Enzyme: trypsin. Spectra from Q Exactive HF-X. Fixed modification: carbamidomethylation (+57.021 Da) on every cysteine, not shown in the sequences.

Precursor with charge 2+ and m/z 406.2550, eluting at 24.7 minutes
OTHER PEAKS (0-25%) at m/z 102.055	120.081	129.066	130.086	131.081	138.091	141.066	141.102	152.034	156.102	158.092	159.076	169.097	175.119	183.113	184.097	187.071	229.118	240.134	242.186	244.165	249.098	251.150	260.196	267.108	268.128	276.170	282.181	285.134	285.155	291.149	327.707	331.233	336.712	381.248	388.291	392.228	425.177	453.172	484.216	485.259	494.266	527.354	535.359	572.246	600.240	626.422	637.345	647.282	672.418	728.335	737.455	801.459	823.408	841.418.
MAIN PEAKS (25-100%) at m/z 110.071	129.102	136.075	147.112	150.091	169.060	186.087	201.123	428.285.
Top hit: GQVVPALK - 99%
Modified residues: none
Molecular formula: C37H66N10O10
Calculated monoisotopic mass: 810.4963 Da
Mass error: -1.1 ppm
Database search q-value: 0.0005
Neutral mass: 810.495 Da
Peak assignments:
y1 +K	147.112
y2 +L	260.196
y3 +A	331.233
y4 +P	428.285
y5 +V	527.354
y6 +V	626.422
b2 +GQ	186.087
b3 +V	285.155
y1-H2O	129.102
y1-NH3	130.086
y2-H2O	242.186
y7-NH3	737.455
b2-NH3	169.060
b3-NH3	268.128
a2	158.092
int. PAL	282.181
int. VPAL	381.248